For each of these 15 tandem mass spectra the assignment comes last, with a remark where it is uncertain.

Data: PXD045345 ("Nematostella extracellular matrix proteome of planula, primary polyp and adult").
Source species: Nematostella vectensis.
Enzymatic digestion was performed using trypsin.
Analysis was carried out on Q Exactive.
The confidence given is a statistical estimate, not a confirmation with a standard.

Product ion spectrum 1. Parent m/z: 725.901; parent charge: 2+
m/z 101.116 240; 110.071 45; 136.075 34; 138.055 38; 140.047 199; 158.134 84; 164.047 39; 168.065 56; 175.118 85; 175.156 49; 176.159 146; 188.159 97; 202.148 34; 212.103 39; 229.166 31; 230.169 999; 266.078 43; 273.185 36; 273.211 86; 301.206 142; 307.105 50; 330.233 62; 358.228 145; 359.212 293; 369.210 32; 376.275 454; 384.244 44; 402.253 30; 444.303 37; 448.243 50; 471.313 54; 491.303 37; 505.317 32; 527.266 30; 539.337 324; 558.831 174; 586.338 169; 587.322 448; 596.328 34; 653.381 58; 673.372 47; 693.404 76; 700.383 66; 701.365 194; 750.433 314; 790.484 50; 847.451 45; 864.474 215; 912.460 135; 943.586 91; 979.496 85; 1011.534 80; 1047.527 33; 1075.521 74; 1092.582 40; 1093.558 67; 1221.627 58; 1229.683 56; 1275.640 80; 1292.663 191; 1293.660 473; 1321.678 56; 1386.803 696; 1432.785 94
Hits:
- [+229.1629]-Q[+0.9840]IDNPNYK[+229.1629]: 95%
Source protein: Calreticulin (NEMVEDRAFT_v1g61368, A7RK57) | Protein positions: 250-257 | Order not shown by the fragments: none
What each peak is: tag ion at 230.169; y(1)+ at 376.275; b(3)+ at 587.322; y(2)+ at 539.337; y(4)+ at 750.433; b(1)+ at 359.212; y(5)+ at 864.474; b(4)+ at 701.365; b(6)+ at 912.460; y(6)+ at 979.496; b(7)+ at 1075.521; y(3)+ at 653.381; a(4)+ at 673.372; y(5)-NH3+ at 847.451; y(7)+ at 1092.582; a(2)+ at 444.303; immonium Y at 136.075; a(7)+ at 1047.527

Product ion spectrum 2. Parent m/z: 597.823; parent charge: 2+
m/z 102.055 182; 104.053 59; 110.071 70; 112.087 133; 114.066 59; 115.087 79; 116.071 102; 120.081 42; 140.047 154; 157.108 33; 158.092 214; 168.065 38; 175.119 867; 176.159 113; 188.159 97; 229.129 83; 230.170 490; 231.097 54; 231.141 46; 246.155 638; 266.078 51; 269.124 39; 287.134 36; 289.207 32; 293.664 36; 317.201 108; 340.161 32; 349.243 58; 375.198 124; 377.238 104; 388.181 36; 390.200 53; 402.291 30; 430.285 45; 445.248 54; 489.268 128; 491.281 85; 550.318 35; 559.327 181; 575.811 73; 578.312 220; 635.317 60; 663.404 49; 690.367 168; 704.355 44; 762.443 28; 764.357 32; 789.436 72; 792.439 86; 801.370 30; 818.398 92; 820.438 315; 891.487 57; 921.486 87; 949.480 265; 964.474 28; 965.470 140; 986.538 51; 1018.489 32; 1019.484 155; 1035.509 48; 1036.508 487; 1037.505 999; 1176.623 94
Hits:
- [+229.1629]-SIEMVTER as its M+1 isotope: 90%
Source protein: Cleavage and polyadenylation specificity factor subunit 6 (NEMVEDRAFT_v1g245267, A7SHB1) | Protein positions: 157-164 | Order not shown by the fragments: T6-E7
What each peak is: y(1)+ at 175.119; tag ion at 230.170; y(1)-NH3+ at 158.092; immonium E at 102.055; b(3)+ at 559.327; b(4)+ at 690.367; immonium R-NH3 at 112.087; b(1)+ at 317.201; b(5)+ at 789.436; y(5)+ at 635.317; immonium M at 104.053; b(2)+ at 430.285; y(2)-NH3+ at 287.134; y(3)-NH3+ at 388.181; y(1)-H2O+ at 157.108; y(6)+ at 764.357; a(1)+ at 289.207; a(2)+ at 402.291

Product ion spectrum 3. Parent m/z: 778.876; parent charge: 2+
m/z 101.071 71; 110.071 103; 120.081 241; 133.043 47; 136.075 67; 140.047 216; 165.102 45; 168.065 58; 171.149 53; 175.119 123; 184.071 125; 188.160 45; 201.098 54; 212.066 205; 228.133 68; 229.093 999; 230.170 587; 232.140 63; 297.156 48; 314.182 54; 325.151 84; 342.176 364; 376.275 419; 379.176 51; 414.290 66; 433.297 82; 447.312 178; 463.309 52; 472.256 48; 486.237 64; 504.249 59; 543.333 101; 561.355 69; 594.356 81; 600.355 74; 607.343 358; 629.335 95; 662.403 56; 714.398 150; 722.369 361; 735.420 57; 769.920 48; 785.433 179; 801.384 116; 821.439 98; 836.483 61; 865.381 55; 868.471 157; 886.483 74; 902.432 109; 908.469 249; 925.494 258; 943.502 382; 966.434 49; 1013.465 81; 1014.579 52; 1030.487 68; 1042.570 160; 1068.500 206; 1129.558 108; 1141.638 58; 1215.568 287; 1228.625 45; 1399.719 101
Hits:
- NNIFC[+57.0215]SVDC[+57.0215]AK[+229.1629]: 99%
Order not shown by the fragments: none
What each peak is: b(2)+ at 229.093; tag ion at 230.170; y(1)+ at 376.275; b(3)+ at 342.176; y(4)+ at 722.369; y(3)+ at 607.343; y(8)+ at 1215.568; y(6)+ at 908.469; immonium F at 120.081; y(7)+ at 1068.500; b(2)-NH3+ at 212.066; y(2)+ at 447.312; y(5)+ at 821.439; b(3)-NH3+ at 325.151; int NI at 228.133; a(2)+ at 201.098; a(3)+ at 314.182; immonium C(cam) at 133.043

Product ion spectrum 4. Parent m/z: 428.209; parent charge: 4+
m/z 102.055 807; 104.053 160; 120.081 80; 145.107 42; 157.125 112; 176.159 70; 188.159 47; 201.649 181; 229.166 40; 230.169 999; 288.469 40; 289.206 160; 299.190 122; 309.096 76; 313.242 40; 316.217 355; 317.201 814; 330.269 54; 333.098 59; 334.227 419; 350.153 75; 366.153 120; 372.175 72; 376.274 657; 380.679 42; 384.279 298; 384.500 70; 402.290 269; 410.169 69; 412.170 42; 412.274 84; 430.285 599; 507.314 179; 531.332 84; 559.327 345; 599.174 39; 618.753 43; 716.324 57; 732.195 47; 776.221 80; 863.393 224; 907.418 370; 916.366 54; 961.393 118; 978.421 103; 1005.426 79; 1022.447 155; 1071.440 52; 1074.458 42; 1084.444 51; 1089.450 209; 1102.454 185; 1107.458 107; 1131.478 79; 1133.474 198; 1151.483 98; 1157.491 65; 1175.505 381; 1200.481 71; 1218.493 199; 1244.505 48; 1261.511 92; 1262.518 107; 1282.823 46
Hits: unassigned

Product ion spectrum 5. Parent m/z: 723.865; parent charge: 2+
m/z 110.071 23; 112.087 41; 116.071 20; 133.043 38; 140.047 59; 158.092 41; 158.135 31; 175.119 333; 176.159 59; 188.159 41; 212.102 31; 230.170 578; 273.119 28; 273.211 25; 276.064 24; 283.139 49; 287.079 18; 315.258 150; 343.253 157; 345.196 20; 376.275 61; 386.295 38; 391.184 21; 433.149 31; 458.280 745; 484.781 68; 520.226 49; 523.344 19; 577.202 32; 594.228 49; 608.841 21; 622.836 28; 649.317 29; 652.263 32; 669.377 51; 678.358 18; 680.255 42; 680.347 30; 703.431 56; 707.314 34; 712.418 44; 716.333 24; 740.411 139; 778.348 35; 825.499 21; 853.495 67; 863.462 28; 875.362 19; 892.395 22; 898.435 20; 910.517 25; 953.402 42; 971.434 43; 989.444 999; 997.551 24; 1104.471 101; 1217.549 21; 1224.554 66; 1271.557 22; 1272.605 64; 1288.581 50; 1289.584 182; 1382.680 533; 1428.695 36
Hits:
- [+229.1629]-IDPNAIGSC[+57.0215]DR: 99%
Source protein: Laminin subunit gamma-1 (NEMVEDRAFT_v1g119462, A7SIF3) | Protein positions: 812-822 | Cleavage: one end was not made by the enzyme | Order not shown by the fragments: C9-D10
What each peak is: y(9)+ at 989.444; b(2)+ at 458.280; tag ion at 230.170; y(1)+ at 175.119; b(1)+ at 343.253; a(1)+ at 315.258; b(5)+ at 740.411; y(10)+ at 1104.471; b(6)+ at 853.495; b(10)+ at 1272.605; b(4)+ at 669.377; y(5)+ at 594.228; int PNA at 283.139; a(5)+ at 712.418; y(9)-H2O+ at 971.434; y(1)-NH3+ at 158.092; immonium R-NH3 at 112.087; immonium C(cam) at 133.043; y(7)+ at 778.348; y(6)+ at 707.314; y(5)-NH3+ at 577.202; int PN at 212.102; y(3)-NH3+ at 433.149; y(2)-NH3+ at 273.119; b(7)+ at 910.517; b(8)+ at 997.551; int C[+57.0215]D at 276.064; y(8)+ at 892.395; a(6)+ at 825.499; y(8)-NH3+ at 875.362

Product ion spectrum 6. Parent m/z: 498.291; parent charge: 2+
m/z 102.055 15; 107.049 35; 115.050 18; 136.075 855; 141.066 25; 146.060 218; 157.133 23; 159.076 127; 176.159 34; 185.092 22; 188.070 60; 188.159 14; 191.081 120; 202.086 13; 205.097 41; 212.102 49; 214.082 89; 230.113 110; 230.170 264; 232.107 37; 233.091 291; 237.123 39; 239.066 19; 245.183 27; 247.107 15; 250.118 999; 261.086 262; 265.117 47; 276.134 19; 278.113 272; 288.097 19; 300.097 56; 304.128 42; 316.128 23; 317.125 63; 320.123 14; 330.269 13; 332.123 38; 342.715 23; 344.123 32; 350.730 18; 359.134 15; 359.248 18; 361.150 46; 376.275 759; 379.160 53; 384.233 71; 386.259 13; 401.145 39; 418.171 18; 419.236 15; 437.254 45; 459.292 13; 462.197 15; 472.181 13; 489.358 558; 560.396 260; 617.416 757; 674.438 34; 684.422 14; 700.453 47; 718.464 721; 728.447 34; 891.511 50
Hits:
- NYTGALK[+229.1629]: 98%
Source protein: Uncharacterized protein (NEMVEDRAFT_v1g243450, A7S7W7) | Protein positions: 106-112 | Order not shown by the fragments: N1-Y2
What each peak is: a(2)+ at 250.118; immonium Y at 136.075; y(1)+ at 376.275; y(4)+ at 617.416; y(5)+ at 718.464; y(2)+ at 489.358; b(2)+ at 278.113; tag ion at 230.170; b(2)-NH3+ at 261.086; y(3)+ at 560.396; int TG at 159.076; int TGA at 230.113; b(3)+ at 379.160; int TGA-H2O at 212.102; int YT at 265.117; y(5)-H2O+ at 700.453; b(3)-H2O+ at 361.150; int YT-CO at 237.123; int TG-H2O at 141.066; y(1)-NH3+ at 359.248; y(5)-H2O++ at 350.730; b(4)-H2O+ at 418.171; int YT-H2O at 247.107

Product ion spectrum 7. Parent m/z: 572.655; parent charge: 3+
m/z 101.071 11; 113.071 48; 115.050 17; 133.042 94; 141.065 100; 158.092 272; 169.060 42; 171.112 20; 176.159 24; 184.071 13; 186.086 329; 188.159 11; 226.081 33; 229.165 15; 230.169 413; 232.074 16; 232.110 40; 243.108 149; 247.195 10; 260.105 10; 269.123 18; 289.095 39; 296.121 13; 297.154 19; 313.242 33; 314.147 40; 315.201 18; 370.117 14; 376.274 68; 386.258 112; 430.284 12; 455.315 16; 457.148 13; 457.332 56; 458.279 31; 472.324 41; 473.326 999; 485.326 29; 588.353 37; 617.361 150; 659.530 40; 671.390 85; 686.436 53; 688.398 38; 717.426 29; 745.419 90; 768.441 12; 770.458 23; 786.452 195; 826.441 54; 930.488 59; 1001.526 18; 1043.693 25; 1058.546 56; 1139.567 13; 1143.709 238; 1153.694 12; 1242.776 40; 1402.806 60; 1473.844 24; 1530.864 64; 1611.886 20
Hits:
- NAGAC[+57.0215]VK[+229.1629]PTDPK[+229.1629]: 99%
Source protein: Kazal-like domain-containing protein (NEMVEDRAFT_v1g215469, A7SPL6) | Protein positions: 94-105 | Order not shown by the fragments: N1-A2, P8-T9
What each peak is: y(2)+ at 473.326; tag ion at 230.169; b(2)+ at 186.086; a(2)+ at 158.092; y(6)+ at 1143.709; y(5)+ at 786.452; int C[+57.0215]VK[+229.1629] at 617.361; b(3)+ at 243.108; immonium C(cam) at 133.042; y(4)-H2O+ at 671.390; y(1)+ at 376.274; y(10)+ at 1530.864; y(8)+ at 1402.806; int VK[+229.1629] at 457.332; b(2)-NH3+ at 169.060; int C[+57.0215]V-CO at 232.110; b(4)+ at 314.147; y(7)+ at 1242.776; int GAC[+57.0215] at 289.095; int AC[+57.0215]VK[+229.1629] at 688.398; y(3)+ at 588.353; b(3)-NH3+ at 226.081; y(9)+ at 1473.844; int AC[+57.0215] at 232.074; y(2)-H2O+ at 455.315; b(5)-NH3+ at 457.148; y(5)-H2O+ at 768.441; int C[+57.0215]V at 260.105

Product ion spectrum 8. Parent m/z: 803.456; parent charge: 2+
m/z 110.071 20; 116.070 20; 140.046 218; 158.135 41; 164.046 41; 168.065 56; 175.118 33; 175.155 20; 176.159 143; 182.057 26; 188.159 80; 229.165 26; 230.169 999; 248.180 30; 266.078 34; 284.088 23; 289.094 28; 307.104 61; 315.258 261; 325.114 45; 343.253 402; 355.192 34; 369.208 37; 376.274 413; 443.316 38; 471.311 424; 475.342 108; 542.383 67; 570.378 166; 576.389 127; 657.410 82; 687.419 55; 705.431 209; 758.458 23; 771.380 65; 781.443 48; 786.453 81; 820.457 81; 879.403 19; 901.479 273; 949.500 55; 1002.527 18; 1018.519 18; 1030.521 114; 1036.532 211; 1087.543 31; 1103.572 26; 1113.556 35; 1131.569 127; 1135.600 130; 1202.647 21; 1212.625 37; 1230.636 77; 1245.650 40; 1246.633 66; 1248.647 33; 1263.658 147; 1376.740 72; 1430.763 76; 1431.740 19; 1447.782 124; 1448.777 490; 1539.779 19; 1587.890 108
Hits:
- [+229.1629]-IQVSEDETVK[+229.1629]: 75%
What each peak is: tag ion at 230.169; b(2)+ at 471.311; y(1)+ at 376.274; b(1)+ at 343.253; b(6)+ at 901.479; a(1)+ at 315.258; y(7)+ at 1036.532; y(4)+ at 705.431; b(3)+ at 570.378; y(9)+ at 1263.658; y(8)+ at 1135.600; b(8)+ at 1131.569; y(3)+ at 576.389; b(7)+ at 1030.521; y(2)+ at 475.342; b(4)+ at 657.410; b(5)+ at 786.453; y(5)+ at 820.457; b(9)+ at 1230.636; a(3)+ at 542.383; y(9)-NH3+ at 1246.633; y(4)-H2O+ at 687.419; y(6)+ at 949.500; y(9)-H2O+ at 1245.650; a(2)+ at 443.316; b(9)-H2O+ at 1212.625; b(8)-H2O+ at 1113.556; a(8)+ at 1103.572; a(5)+ at 758.458; a(9)+ at 1202.647; y(7)-H2O+ at 1018.519; a(7)+ at 1002.527

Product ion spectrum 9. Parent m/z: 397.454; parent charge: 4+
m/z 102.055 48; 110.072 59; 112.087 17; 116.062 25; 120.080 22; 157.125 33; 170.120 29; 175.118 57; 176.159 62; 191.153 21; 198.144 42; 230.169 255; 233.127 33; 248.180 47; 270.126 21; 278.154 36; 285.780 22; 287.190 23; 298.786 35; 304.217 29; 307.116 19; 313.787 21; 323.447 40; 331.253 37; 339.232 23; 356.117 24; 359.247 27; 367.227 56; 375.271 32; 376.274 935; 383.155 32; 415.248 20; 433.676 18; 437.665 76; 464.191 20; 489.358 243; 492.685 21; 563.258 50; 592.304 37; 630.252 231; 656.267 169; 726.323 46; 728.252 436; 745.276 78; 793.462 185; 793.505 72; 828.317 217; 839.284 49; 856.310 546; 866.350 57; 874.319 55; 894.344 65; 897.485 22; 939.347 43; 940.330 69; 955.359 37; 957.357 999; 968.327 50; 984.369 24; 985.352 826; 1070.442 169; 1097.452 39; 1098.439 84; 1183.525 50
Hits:
- [+229.1629]-GQC[+57.0215]DQELIK[+229.1629] plus a calcium ion in place of two protons (+37.947 Da), site not determined: 90%
Source protein: Clathrin heavy chain (NEMVEDRAFT_v1g163153, A7RVC0) | Protein positions: 925-933
What each peak is: a(6)+ at 957.357; y(1)+ at 376.274; b(6)+ at 985.352; b(5)+ at 856.310; b(4)+ at 728.252; tag ion at 230.169; y(2)+ at 489.358; a(5)+ at 828.317; a(7)+ at 1070.442; b(7)+ at 1098.439; b(6)-NH3+ at 968.327; b(5)-NH3+ at 839.284; immonium E at 102.055; y(1)-NH3+ at 359.247; b(1)+ at 287.190; b(2)+ at 415.248

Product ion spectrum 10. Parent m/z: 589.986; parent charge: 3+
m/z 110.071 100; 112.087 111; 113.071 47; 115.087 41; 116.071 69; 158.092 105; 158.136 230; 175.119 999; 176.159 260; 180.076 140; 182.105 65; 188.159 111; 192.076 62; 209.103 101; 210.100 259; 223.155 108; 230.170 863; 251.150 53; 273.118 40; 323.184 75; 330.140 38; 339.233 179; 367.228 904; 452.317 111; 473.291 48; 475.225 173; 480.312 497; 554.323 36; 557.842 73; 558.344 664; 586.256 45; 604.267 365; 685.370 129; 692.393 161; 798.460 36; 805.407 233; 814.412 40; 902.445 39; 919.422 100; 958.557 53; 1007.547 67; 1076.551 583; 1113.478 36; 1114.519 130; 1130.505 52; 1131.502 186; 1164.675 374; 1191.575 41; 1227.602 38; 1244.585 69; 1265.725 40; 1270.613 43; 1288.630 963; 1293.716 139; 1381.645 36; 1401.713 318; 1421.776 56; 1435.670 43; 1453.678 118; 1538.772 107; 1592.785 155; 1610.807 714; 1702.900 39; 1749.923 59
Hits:
- [+229.1629]-HIPDK[+229.1629]DEQGDR: 99%
Source protein: FERM domain-containing protein (NEMVEDRAFT_v1g247943, A7SXF9) | Protein positions: 489-499 | Cleavage: one end was not made by the enzyme | Order not shown by the fragments: K5-D6, G9-D10
What each peak is: y(1)+ at 175.119; y(9)+ at 1288.630; b(1)+ at 367.228; tag ion at 230.170; y(7)+ at 1076.551; b(2)+ at 480.312; b(6)+ at 1164.675; y(5)+ at 604.267; y(10)+ at 1401.713; a(1)+ at 339.233; y(4)+ at 475.225; b(4)+ at 692.393; b(7)+ at 1293.716; int PDK[+229.1629]D at 685.370; a(2)+ at 452.317; immonium R-NH3 at 112.087; y(1)-NH3+ at 158.092; immonium H at 110.071; b(8)+ at 1421.776; int DK[+229.1629] at 473.291; y(5)-H2O+ at 586.256; y(9)-H2O+ at 1270.613; y(8)+ at 1191.575; y(2)-NH3+ at 273.118; a(7)+ at 1265.725; int PDK[+229.1629]DE at 814.412; y(3)-NH3+ at 330.140

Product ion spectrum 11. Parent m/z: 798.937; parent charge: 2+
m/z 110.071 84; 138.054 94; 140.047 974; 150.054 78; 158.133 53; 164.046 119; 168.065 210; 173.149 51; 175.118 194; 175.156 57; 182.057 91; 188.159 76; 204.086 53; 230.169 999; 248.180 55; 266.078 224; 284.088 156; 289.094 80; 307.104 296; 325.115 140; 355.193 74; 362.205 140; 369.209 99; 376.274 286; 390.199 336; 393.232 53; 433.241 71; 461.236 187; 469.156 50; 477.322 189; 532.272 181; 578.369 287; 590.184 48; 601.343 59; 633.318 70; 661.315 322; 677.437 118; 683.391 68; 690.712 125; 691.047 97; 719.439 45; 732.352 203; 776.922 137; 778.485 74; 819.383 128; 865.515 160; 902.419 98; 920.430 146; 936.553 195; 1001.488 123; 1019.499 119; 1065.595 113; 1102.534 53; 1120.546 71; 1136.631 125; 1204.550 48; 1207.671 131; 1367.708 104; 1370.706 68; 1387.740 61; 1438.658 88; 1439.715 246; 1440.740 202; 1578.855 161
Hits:
- [+229.1629]-C[+57.0215]AAEASTVTTK[+229.1629]: 99%
Cleavage: one end was not made by the enzyme | Order not shown by the fragments: none
What each peak is: tag ion at 230.169; b(1)+ at 390.199; b(4)+ at 661.315; y(3)+ at 578.369; y(1)+ at 376.274; b(5)+ at 732.352; y(7)+ at 936.553; y(2)+ at 477.322; b(2)+ at 461.236; b(3)+ at 532.272; y(6)+ at 865.515; b(7)+ at 920.430; a(1)+ at 362.205; y(10)+ at 1207.671; b(6)+ at 819.383; y(9)+ at 1136.631; b(8)-H2O+ at 1001.488; b(8)+ at 1019.499; y(4)+ at 677.437; y(8)+ at 1065.595; b(7)-H2O+ at 902.419; y(5)+ at 778.485; b(9)+ at 1120.546; a(2)+ at 433.241; a(4)+ at 633.318; b(9)-H2O+ at 1102.534

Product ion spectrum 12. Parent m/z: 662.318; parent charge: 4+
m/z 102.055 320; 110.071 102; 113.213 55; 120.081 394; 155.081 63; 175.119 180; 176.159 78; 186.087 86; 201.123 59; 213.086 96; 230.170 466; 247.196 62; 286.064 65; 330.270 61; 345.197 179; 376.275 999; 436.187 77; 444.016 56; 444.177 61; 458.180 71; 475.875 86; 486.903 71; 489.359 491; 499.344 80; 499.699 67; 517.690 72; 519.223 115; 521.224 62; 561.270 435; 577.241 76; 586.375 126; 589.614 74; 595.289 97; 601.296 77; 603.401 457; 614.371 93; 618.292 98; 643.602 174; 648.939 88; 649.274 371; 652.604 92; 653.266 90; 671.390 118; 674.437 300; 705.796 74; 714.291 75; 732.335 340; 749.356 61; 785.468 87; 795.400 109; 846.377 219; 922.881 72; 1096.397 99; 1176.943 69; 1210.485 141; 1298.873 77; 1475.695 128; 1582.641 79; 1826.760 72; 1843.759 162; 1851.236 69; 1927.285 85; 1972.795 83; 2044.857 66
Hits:
- [+229.1629]-DTDGNNPDLPFEFNEANLK[+229.1629], carrying a calcium ion in place of two protons (+37.947 Da) at an undetermined site: 90%
Source protein: NADH dehydrogenase [ubiquinone] flavoprotein 2, mitochondrial (NEMVEDRAFT_v1g90754, A7RRK0) | Protein positions: 19-37
What each peak is: y(1)+ at 376.275; y(2)+ at 489.359; tag ion at 230.170; y(3)+ at 603.401; b(3)+ at 561.270; immonium F at 120.081; b(5)+ at 732.335; immonium E at 102.055; y(4)+ at 674.437; b(6)+ at 846.377; b(1)+ at 345.197; b(14)+ at 1843.759; y(3)-NH3+ at 586.375; b(8)+ at 1096.397; b(4)+ at 618.292; y(5)-H2O+ at 785.468; int AN at 186.087; b(15)+ at 1972.795; b(12)+ at 1582.641

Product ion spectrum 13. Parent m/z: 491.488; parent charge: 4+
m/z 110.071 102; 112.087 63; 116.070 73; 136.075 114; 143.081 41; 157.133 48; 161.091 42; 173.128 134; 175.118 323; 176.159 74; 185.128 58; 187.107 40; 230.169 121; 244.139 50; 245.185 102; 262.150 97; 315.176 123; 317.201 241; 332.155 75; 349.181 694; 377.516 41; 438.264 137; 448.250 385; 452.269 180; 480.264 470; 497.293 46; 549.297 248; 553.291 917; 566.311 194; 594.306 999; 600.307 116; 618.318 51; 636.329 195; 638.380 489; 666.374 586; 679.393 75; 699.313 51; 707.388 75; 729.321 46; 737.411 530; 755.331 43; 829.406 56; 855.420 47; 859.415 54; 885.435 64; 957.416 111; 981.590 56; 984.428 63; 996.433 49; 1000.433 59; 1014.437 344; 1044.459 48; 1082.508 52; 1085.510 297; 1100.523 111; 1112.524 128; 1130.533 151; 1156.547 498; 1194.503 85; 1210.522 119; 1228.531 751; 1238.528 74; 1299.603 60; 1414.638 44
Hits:
- [+229.1629]-SYNLPDGVDVSTVSSR + a calcium ion in place of two protons (+37.947 Da) (site open): 90%
Source protein: SHSP domain-containing protein (NEMVEDRAFT_v1g129111, A7SRS3) | Protein positions: 52-67
What each peak is: b(3)+ at 594.306; b(9)+ at 1228.531; y(3)+ at 349.181; b(2)+ at 480.264; y(4)+ at 448.250; b(7)+ at 1014.437; y(1)+ at 175.118; y(5)+ at 549.297; b(1)+ at 317.201; y(6)+ at 636.329; a(3)+ at 566.311; a(2)+ at 452.269; tag ion at 230.169; b(9)-H2O+ at 1210.522; immonium Y at 136.075; b(6)+ at 957.416; y(2)+ at 262.150; b(4)+ at 707.388; y(3)-NH3+ at 332.155; a(4)+ at 679.393; y(12)-H2O+ at 1238.528; immonium R-NH3 at 112.087; y(6)-H2O+ at 618.318; y(2)-H2O+ at 244.139; b(7)-H2O+ at 996.433; b(11)+ at 1414.638; int VS at 187.107

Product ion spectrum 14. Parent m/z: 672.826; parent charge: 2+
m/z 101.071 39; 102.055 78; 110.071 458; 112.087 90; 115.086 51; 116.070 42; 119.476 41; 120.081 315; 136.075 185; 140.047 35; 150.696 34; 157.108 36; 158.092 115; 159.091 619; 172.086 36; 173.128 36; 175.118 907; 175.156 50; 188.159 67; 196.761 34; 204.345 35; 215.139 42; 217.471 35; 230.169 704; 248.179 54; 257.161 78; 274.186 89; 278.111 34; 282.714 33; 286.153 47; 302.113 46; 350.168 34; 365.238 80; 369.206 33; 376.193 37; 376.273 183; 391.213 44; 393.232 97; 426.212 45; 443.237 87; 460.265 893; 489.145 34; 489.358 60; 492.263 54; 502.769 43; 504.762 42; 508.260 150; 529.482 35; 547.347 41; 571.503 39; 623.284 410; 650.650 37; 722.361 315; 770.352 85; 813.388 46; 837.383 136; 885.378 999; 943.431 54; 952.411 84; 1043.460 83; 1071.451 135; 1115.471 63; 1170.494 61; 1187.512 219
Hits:
- [+229.1629]-YDDFDWVR: 99%
Source protein: MAM and LDL-receptor class A domain-containing protein (NEMVEDRAFT_v1g239043, A7RL31) | Protein positions: 3472-3479 | Cleavage: one end was not made by the enzyme | Order not shown by the fragments: none
What each peak is: b(5)+ at 885.378; y(1)+ at 175.118; y(3)+ at 460.265; tag ion at 230.169; immonium W at 159.091; b(3)+ at 623.284; immonium F at 120.081; y(5)+ at 722.361; immonium Y at 136.075; b(2)+ at 508.260; y(6)+ at 837.383; b(6)+ at 1071.451; y(1)-NH3+ at 158.092; b(1)+ at 393.232; immonium R-NH3 at 112.087; y(2)+ at 274.186; y(3)-NH3+ at 443.237; b(4)+ at 770.352; y(7)+ at 952.411; a(6)+ at 1043.460; a(1)+ at 365.238; y(2)-NH3+ at 257.161; int WV at 286.153; int DW at 302.113; y(1)-H2O+ at 157.108

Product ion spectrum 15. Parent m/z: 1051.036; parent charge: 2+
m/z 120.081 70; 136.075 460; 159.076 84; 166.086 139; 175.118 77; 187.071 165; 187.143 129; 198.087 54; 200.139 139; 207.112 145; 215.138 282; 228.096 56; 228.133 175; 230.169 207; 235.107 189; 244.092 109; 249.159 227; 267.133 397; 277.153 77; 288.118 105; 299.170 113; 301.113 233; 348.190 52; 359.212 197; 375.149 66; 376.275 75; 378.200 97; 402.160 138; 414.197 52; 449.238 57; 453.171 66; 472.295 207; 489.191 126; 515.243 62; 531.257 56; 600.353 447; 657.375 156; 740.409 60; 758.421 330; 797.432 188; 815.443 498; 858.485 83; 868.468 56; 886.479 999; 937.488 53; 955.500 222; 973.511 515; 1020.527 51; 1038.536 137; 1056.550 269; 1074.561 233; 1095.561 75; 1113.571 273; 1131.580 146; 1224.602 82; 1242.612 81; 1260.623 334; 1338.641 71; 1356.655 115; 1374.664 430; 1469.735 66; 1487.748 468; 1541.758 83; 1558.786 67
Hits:
- [+229.1629]-ELQGTGASTGENIAYITF: 99%
Source protein: Arp2/3 complex 34 kDa subunit (NEMVEDRAFT_v1g241492, A7RY65) | Protein positions: 206-223 | Cleavage: one end was not made by the enzyme | Order not shown by the fragments: Y15-I16
What each peak is: b(7)+ at 886.479; b(8)+ at 973.511; b(6)+ at 815.443; b(13)+ at 1487.748; immonium Y at 136.075; b(3)+ at 600.353; b(12)+ at 1374.664; y(2)+ at 267.133; b(11)+ at 1260.623; b(5)+ at 758.421; int IT at 215.138; b(10)-H2O+ at 1113.571; b(9)-H2O+ at 1056.550; b(9)+ at 1074.561; int GEN at 301.113; int YI-CO at 249.159; b(8)-H2O+ at 955.500; tag ion at 230.169; b(2)+ at 472.295; b(1)+ at 359.212; int AY at 235.107; b(6)-H2O+ at 797.432; int NI at 228.133; int GE at 187.071; b(4)+ at 657.375; b(10)+ at 1131.580; int AY-CO at 207.112; y(1)+ at 166.086; int NI-CO at 200.139; int TGEN at 402.160; int IT-CO at 187.143; b(12)-H2O+ at 1356.655; int LQG at 299.170; int EN at 244.092; int TGE at 288.118; int YIT at 378.200; int GT at 159.076; b(14)-NH3+ at 1541.758; a(7)+ at 858.485; b(11)-H2O+ at 1242.612; int YI at 277.153; immonium F at 120.081; b(14)+ at 1558.786; int STGE at 375.149; b(13)-H2O+ at 1469.735; b(5)-H2O+ at 740.409; int AYIT at 449.238; b(7)-H2O+ at 868.468; int GENI at 414.197; int IAY at 348.190